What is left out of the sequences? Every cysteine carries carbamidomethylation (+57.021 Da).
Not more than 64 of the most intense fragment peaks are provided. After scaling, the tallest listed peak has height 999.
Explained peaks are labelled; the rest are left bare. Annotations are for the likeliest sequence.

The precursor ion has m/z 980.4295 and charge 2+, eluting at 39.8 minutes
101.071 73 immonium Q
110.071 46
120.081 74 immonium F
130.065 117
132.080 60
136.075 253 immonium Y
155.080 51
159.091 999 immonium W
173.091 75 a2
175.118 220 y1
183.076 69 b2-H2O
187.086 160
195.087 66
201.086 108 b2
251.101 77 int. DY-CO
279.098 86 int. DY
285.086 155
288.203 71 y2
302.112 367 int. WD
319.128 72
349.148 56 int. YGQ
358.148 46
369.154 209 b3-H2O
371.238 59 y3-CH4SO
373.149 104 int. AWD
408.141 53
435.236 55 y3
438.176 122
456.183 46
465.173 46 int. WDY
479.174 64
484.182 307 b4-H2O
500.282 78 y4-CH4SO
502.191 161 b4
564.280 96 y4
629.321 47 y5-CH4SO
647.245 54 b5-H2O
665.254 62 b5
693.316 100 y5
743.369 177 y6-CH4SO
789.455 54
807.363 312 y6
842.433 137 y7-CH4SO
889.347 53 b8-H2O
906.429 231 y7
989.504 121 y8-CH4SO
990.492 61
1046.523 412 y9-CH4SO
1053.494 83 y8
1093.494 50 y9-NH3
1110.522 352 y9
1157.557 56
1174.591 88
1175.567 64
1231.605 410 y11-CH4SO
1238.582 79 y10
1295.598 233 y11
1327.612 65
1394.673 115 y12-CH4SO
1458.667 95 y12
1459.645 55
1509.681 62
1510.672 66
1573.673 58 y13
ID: EAWDYGQGFVNEEM(+15.99)IR
Confidence in the match: secure, 99%
Mods: oxidation on M14
Chemical formula: C86H122N22O29S
Calculated monoisotopic mass: 1958.8469 Da
Precursor error: -1.2 ppm
Bond coverage: 14 of 15
Protein: NADH-cytochrome b5 reductase 3 (CYB5R3, P00387)
Location: 244-259
Organism: Homo sapiens
Observed mass: 1958.844 Da
Residues the ladder does not order: E1-A2

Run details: The sample comes from Homo sapiens. Recorded for this sample: run type: fraction series; strain: HCCLM3; material: cells; health: hepatocellular carcinoma; method: Q Exactive, data-dependent LC-MS/MS. Peptides were fragmented with HCD.